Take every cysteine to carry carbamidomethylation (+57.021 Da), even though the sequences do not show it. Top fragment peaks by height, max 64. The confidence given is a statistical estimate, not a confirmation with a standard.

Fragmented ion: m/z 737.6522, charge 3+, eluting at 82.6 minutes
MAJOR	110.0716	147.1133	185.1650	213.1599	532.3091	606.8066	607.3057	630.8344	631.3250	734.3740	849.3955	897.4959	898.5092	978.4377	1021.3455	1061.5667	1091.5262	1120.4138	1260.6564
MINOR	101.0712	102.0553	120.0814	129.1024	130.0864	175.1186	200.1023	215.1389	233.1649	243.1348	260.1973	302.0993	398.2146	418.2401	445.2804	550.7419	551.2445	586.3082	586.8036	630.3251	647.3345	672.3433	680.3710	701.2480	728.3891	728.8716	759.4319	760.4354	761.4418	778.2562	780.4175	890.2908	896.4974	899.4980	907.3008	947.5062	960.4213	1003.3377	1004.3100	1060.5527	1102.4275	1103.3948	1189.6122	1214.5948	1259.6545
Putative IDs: {"DGETCNTENVIEDSDSGQIK": "almost certain, 99%"}
PTMs: only the fixed ones; Monoisotopic mass: 2209.9281 Da; Precursor error: +3.0 ppm; Protein: Zinc finger FYVE domain-containing protein (ZFYVE16, A0A8V0Y068); Species: Gallus gallus; Residues the ladder does not order: D1-E3, T4-T7, G17-Q18
Annotated peaks: immonium Q (101.0712) | immonium E (102.0553) | y(1)-H2O (129.1024) | y(1)-NH3 (130.0864) | y(1) (147.1133) | int VI-CO (185.1650) | int VI (213.1599) | int IE-CO (215.1389) | int IE (243.1348) | y(2) (260.1973) | b(3) (302.0993) | y(4) (445.2804) | y(5) (532.3091) | y(11)-H2O 2+ (586.8036) | y(6) (647.3345) | y(7) (734.3740) | b(7) (778.2562) | y(8) (849.3955) | b(8)-NH3 (890.2908) | b(8) (907.3008) | y(9)-H2O (960.4213) | y(9) (978.4377) | b(9)-H2O (1003.3377) | b(9)-NH3 (1004.3100) | b(9) (1021.3455) | y(10) (1091.5262) | b(10)-H2O (1102.4275) | b(10)-NH3 (1103.3948) | b(10) (1120.4138)

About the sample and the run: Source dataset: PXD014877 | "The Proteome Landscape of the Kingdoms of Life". Conditions of this sample: organism: Gallus gallus; fraction: high-pH fraction 7. Digestion: trypsin. Fragmentation: HCD; instrument: Q Exactive.